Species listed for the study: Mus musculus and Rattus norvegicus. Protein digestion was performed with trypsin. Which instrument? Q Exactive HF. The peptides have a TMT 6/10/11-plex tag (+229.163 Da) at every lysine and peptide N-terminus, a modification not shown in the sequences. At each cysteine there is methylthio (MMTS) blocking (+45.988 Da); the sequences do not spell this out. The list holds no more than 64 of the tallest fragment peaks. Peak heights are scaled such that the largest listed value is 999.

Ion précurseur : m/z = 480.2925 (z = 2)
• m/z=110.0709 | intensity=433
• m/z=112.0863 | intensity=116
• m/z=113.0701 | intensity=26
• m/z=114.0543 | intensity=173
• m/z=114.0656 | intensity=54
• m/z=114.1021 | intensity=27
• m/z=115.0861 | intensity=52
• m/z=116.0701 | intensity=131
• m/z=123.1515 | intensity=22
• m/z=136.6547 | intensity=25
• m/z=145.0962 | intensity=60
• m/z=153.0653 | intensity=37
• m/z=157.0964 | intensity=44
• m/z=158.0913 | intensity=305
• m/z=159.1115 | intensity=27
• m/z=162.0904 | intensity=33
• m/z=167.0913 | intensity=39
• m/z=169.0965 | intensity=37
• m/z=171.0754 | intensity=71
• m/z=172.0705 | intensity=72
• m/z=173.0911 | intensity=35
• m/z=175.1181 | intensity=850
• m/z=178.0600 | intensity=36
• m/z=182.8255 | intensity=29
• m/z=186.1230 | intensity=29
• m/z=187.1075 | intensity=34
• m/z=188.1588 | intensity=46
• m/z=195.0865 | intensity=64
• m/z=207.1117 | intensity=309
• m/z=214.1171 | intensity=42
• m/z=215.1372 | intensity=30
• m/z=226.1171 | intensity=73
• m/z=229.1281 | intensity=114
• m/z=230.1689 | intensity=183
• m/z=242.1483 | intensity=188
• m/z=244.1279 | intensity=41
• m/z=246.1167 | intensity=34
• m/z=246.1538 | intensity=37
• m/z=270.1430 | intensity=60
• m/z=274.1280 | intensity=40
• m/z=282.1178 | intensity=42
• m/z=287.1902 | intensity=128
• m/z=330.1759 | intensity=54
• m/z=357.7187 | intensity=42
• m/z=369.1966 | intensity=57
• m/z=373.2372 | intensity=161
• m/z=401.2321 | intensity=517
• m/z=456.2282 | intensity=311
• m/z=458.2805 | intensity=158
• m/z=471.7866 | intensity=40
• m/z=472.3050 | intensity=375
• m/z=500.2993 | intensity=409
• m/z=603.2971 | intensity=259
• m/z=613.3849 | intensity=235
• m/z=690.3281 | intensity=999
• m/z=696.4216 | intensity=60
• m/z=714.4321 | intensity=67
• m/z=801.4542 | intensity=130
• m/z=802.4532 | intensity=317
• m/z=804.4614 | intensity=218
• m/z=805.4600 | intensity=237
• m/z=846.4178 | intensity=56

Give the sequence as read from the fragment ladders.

The neutral mass calculated from the precursor m/z 480.2925 and charge 2+ is 958.570 Da.

We read the b series from the N-terminus, starting from a proton (1.007):
b1 287.1902: +286.1829 = G with the terminal +229.16
b2 401.2321: +114.0419 = N
b3 500.2993: +99.0672 = V
b4 613.3849: +113.0856 = L/I
b5 714.4321: +101.0472 = T
How far from the last b ion to MH+ minus water? 227.14 = a gap that could be A + R, or L/I + N, or Q + V

Combined: GNVLT(227.14 Da). These steps give only the mass of each gap. L stands for leucine or isoleucine, which have the same mass.

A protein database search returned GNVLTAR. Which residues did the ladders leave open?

227.14 Da is AR, whose residues add up to 227.138.
Total: 958.576 Da calculated, 958.570 Da from the precursor.

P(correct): 99%
Fragment ions: 112.0863 imm(R-NH3); 158.0913 y1-NH3; 175.1181 y1; 229.1281 y2-NH3; 230.1689 tag ion; 246.1538 y2; 287.1902 b1; 330.1759 y3-NH3; 373.2372 a2; 401.2321 b2; 472.3050 a3; 500.2993 b3; 613.3849 b4; 696.4216 b5-H2O; 714.4321 b5